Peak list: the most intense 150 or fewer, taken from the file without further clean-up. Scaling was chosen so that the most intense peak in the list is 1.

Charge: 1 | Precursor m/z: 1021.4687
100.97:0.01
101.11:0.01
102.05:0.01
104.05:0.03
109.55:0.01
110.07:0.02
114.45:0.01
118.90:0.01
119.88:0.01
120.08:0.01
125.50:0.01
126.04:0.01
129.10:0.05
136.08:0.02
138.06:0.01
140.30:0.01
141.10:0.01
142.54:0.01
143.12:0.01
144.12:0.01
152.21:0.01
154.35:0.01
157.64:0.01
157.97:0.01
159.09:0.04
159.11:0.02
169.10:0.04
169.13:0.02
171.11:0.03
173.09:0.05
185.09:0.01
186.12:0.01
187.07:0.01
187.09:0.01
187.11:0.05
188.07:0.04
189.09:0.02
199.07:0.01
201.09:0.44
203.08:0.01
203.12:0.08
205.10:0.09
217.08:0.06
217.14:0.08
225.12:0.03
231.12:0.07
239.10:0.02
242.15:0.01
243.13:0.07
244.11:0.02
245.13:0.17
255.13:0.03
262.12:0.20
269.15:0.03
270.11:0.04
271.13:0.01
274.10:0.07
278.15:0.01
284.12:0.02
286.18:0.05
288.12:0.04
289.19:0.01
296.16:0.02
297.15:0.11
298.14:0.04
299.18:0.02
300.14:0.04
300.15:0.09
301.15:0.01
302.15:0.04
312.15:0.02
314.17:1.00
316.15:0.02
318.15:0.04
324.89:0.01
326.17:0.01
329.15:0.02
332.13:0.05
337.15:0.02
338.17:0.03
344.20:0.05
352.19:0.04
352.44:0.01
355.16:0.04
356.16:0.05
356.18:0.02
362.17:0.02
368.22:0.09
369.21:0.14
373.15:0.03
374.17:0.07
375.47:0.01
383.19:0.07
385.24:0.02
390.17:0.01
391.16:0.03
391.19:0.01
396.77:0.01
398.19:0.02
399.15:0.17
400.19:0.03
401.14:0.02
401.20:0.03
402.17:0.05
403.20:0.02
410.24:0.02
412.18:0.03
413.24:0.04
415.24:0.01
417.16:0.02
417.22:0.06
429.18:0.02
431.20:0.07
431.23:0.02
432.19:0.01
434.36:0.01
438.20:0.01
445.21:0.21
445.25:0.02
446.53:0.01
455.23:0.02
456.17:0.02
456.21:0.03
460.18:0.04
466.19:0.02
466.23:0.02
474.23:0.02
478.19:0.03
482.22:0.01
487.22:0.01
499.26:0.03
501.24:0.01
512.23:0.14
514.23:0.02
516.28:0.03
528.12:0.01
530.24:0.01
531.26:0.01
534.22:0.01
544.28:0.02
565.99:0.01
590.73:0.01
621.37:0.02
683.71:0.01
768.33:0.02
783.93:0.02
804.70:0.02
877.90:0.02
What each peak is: 205.10: y1, 262.12: y2, 391.16: y3, 478.19: y4, 201.09: b2, 314.17: b3, 445.21: b4, 544.28: b5, 187.09: y1-H2O, 244.11: y2-H2O, 373.15: y3-H2O, 460.18: y4-H2O, 173.09: a2, 286.18: a3, 417.22: a4, 516.28: a5, 274.10: internal-SEG, 298.14: internal-VSE-H2O, 300.14: internal-MVS-H2O, 316.15: internal-VSE, 318.15: internal-MVS, 344.20: internal-LMV, 356.16: internal-ELM-H2O, 374.17: internal-ELM, 431.23: internal-LMVS, 102.05: Imm-E, 104.05: Imm-M, 159.09: Imm-W
Putative peptide: AELMVSEGW (confident)
Chemical formula: C45H68N10O15S | Monoisotopic mass: 1020.4586 Da | Precursor mass error: +2.7 ppm | Share of listed intensity explained: 46% | From protein: Alpha-galactosidase A (GLA, P06280) | Residues: 73-81 | Species: Homo sapiens | Observed mass: 1020.461 Da | Order not shown by the fragments: A1-E2

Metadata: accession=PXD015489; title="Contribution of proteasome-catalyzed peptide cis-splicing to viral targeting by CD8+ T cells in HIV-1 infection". The sample originates from Homo sapiens. Experimental condition: strain: C8166; material: T cell line cells; treatment: uninfected; extract: HLA class I-bound peptides (W6/32 immunoprecipitation). The analysis was done without digesting the sample with a protease. Note that the instrument was Orbitrap Fusion Lumos.